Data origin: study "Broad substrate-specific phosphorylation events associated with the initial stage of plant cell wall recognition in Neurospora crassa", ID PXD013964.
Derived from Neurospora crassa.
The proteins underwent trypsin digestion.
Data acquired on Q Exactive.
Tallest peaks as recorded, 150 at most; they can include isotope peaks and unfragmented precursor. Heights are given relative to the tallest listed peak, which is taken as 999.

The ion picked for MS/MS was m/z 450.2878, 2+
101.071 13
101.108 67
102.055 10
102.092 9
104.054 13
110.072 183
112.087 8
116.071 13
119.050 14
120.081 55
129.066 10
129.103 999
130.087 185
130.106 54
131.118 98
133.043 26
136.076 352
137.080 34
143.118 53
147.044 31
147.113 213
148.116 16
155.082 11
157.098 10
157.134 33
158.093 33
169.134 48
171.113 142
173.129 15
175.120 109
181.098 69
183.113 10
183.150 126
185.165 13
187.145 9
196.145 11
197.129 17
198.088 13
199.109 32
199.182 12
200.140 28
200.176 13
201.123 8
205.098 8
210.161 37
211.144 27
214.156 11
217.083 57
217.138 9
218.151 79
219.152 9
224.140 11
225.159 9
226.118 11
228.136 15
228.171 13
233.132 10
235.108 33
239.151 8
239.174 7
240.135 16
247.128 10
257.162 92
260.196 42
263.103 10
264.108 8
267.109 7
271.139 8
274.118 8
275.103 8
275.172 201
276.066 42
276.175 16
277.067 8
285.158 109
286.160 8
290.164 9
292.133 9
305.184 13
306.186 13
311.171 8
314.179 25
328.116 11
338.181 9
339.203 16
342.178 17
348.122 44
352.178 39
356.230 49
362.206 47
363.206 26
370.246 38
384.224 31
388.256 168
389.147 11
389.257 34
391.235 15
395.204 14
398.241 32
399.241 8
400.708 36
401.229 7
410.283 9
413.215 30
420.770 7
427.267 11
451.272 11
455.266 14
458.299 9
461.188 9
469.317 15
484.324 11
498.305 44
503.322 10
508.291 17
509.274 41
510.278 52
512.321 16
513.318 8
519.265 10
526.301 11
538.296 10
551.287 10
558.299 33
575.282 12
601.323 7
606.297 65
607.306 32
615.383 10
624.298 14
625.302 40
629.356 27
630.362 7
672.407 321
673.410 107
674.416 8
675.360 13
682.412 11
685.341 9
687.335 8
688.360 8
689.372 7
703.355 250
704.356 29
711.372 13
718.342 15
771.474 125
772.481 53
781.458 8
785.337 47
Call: KVGGGILGAK 0.99
Molecular formula: C40H74N12O11
Precursor error: +1.2 ppm
Share of listed intensity explained: 47%
Cleavages seen: 7 of 9
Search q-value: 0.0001
Species: Neurospora crassa
Measured neutral mass: 898.561 Da
Stretches of unproven order: G4-I6
Explained peaks: y_1 147.11, y_2 218.15, y_3 275.17, y_4 388.26, y_7 615.38, y_8 672.41, y_9 771.47, b_2 228.17, b_6 512.32, y_1-H2O 129.10, y_1-NH3 130.09, y_2-H2O 200.14, y_2-NH3 201.12, y_3-H2O 257.16, y_4-H2O 370.25, b_2-H2O 210.16, b_2-NH3 211.14, a_1 101.11, a_2 200.18, a_6 484.32, GGI internal 228.14, VGGG internal 271.14, GGGI internal 285.16, y_1-H2O iso1 130.11, y_1 iso1 148.12, y_2 iso1 219.15, y_3 iso1 276.18, GGGI internal iso1 286.16, y_4 iso1 389.26, y_8 iso1 673.41, y_8 iso2 674.42, y_9 iso1 772.48